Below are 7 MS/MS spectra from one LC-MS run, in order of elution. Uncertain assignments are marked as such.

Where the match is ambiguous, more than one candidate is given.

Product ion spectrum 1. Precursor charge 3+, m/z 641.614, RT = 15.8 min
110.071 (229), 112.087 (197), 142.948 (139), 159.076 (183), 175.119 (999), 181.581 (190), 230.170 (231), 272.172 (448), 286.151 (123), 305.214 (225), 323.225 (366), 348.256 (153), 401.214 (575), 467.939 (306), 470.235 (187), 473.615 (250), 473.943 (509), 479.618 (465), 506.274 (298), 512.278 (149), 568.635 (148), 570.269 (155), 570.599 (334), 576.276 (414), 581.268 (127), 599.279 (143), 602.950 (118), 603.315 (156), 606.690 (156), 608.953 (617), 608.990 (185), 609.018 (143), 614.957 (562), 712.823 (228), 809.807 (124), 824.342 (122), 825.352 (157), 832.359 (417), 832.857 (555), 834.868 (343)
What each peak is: y(1) +R = 175.119, y(3) +PE = 401.214, y(2)-18 = 286.151, y(4)-98 = 470.235, y(5)-98 = 599.279, b(11)-98^2 = 712.823, parent-98^3 = 608.953, immonium R-17 = 112.087, whole tag = 305.214
Sequences that fit:
1) (tmtpro)-TSC(cam)SGSGERES(ph)PER | 75%
2) (tmtpro)-TS(ph)C(cam)SGSGERESPER | 5%

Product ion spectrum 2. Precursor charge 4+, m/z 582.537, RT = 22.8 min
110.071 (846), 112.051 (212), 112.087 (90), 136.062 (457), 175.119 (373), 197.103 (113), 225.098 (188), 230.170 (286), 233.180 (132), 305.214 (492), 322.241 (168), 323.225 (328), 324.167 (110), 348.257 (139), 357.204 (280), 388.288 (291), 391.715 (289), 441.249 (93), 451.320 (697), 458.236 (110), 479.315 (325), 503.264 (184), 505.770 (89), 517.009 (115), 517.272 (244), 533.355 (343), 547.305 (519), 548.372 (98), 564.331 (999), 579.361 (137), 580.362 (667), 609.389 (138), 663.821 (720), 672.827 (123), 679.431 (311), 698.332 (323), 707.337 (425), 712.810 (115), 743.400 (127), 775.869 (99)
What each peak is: y(1) +K(tmtpro) = 451.320, y(2) +E = 580.362, y(3) +V = 679.431, b(3)^2 +(tmtpro)-RHD = 357.204, b(9)^2 = 712.810, b(4)-98^2 = 391.715, b(5)-98^2 = 441.249, b(6)-98^2 = 505.770, b(9)-98^2 = 663.821, b(10)-98^2 = 707.337, b(11)-98^2 = 775.869, int(SHV) = 324.167, immonium H = 110.071, immonium R-17 = 112.087, whole tag = 305.214
Sequences that fit:
1) (tmtpro)-RHDS(ph)VENSDSHVEK(tmtpro) | 99%

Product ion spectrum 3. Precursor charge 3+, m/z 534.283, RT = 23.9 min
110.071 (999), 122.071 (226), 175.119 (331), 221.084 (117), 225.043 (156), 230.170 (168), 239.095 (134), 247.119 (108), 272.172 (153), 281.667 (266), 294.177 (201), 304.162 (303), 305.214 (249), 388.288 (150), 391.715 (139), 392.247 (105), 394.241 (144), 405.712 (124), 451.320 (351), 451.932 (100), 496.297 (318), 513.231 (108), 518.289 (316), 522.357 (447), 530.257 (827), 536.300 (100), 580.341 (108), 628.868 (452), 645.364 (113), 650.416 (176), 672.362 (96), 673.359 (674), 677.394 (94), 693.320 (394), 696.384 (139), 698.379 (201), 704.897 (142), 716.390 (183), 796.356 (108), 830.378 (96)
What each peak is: y(1) +K(tmtpro) = 451.320, y(2) +A = 522.357, y(3) +Q = 650.416, y(4)^2 +H = 394.241, b(1) +(tmtpro)-S = 392.247, b(3)-98 = 518.289, b(5)-98 = 716.390, b(5)-18 = 796.356, immonium H = 110.071, whole tag = 305.214
Sequences that fit:
1) (tmtpro)-SGS(ph)PTHQAK(tmtpro) | 60%
2) (tmtpro)-SGSPT(ph)HQAK(tmtpro) | 35%

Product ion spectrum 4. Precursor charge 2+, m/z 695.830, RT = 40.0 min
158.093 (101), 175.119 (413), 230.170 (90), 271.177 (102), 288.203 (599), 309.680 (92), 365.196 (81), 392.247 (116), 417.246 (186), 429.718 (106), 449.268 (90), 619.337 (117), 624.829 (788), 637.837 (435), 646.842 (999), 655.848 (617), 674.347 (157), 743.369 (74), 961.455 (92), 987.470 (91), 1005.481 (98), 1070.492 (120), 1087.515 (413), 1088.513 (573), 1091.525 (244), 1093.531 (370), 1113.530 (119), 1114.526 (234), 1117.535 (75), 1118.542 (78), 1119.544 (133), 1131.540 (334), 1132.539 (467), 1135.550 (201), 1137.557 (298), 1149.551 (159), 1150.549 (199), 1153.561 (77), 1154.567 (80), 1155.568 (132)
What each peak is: y(1) +R = 175.119, y(2) +L = 288.203, y(3) +E = 417.246, y(5) +QE = 674.347, b(1) +(tmtpro)-S = 392.247, b(2) +G = 449.268, y(1)-17 = 158.093, y(2)-17 = 271.177, y(6)-98 = 743.369, b(4)-98 = 619.337, b(7)-98 = 1005.481, parent-98^2 = 646.842
Sequences that fit:
1) (tmtpro)-SGTS(ph)QEELR | 90%
2) (tmtpro)-SGT(ph)SQEELR | 10%

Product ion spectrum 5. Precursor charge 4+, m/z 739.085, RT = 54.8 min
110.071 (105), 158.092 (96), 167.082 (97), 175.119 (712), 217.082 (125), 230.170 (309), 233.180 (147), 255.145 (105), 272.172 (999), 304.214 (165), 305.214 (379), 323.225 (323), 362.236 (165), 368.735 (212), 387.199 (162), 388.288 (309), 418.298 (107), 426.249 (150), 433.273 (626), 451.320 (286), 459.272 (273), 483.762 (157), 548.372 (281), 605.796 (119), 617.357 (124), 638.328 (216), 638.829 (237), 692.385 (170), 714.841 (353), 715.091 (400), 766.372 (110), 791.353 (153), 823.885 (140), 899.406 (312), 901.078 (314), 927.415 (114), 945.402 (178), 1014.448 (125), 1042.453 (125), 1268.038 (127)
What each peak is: y(1) +R = 175.119, y(2)^2 +K(tmtpro) = 304.214, y(3)^2 +E = 368.735, y(4)^2 +D = 426.249, y(5)^2 +D = 483.762, y(7)^2 +ED = 605.796, b(1) +(tmtpro)-L = 418.298, b(5)^2 = 459.272, b(8)^2 +END = 638.328, y(1)-17 = 158.092, whole tag = 305.214, b(8)^2 M+1 = 638.829
Sequences that fit:
1) (tmtpro)-LVREDENDAS(ph)DDEDDDEK(tmtpro)R | 99%

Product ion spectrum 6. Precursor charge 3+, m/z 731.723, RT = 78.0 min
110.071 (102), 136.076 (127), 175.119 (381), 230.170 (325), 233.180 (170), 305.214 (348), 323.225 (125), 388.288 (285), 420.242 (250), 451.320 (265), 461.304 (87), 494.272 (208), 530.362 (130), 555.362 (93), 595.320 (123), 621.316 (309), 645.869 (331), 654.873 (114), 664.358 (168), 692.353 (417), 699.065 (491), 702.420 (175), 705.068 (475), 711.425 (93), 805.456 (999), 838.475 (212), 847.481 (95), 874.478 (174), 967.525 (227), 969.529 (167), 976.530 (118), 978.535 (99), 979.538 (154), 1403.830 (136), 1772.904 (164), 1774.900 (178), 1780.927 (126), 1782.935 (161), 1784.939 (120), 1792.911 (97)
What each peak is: y(1) +R = 175.119, y(4) +GYV = 494.272, y(5) +T = 595.320, y(7) +PL = 805.456, b(1) +(tmtpro)-D = 420.242, b(3) +SN = 621.316, b(4) +A = 692.353, y(8)-98 = 874.478, y(10)-98 = 1403.830, y(10)-98^2 = 702.420, y(13)-98^2 = 838.475, b(7)-98^2 = 645.869, a(4) = 664.358, parent-98^3 = 699.065, int(PK(tmtpro)) = 530.362, immonium Y = 136.076, whole tag = 305.214
Sequences that fit:
1) (tmtpro)-DSNAPK(tmtpro)S(ph)PLTGYVR | 99%

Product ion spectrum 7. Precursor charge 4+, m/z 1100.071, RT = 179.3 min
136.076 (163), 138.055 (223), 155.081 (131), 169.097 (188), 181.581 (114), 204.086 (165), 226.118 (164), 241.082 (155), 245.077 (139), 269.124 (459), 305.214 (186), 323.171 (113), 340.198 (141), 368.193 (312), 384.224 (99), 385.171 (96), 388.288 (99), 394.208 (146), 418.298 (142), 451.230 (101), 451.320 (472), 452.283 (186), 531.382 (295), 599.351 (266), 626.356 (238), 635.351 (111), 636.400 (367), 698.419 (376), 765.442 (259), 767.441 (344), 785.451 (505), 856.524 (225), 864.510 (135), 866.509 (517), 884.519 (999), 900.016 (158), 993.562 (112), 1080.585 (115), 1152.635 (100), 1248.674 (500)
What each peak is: y(1) +K(tmtpro) = 451.320, y(3) +GQ = 636.400, y(4) +E = 765.442, y(5) +V = 864.510, y(6) +E = 993.562, y(7) +S = 1080.585, y(9) +PA = 1248.674, b(1) +(tmtpro)-F = 452.283, b(2) +F = 599.351, b(3) +V = 698.419, b(4) +S = 785.451, b(5) +V = 884.519, b(8) +PGN = 1152.635, b(4)-18 = 767.441, b(5)-18 = 866.509, a(5) = 856.524, int(PG) = 155.081, int(PA) = 169.097, int(GPA) = 226.118, int(PGN) = 269.124, int(PGPA) = 323.171, int(VPGN) = 368.193, int(GNVL) = 384.224, int(PASE) = 385.171, int(PGPAA) = 394.208, whole tag = 305.214
Sequences that fit:
1) (tmtpro)-FFVSVPGNVLATLNGSVLDS(ph)PAEGPGPAAPASEVEGQK(tmtpro) | 60%
2) (tmtpro)-FFVSVPGNVLATLNGS(ph)VLDSPAEGPGPAAPASEVEGQK(tmtpro) | 15%
3) (tmtpro)-FFVSVPGNVLAT(ph)LNGSVLDSPAEGPGPAAPASEVEGQK(tmtpro) | 10%

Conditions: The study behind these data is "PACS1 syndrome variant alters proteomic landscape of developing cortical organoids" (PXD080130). Species sampled: Homo sapiens. Sample conditions: material: cortical organoids. Digestion of the proteins employed trypsin. The peptide ions were fragmented by HCD; the mass spectrometer was Orbitrap Fusion Lumos.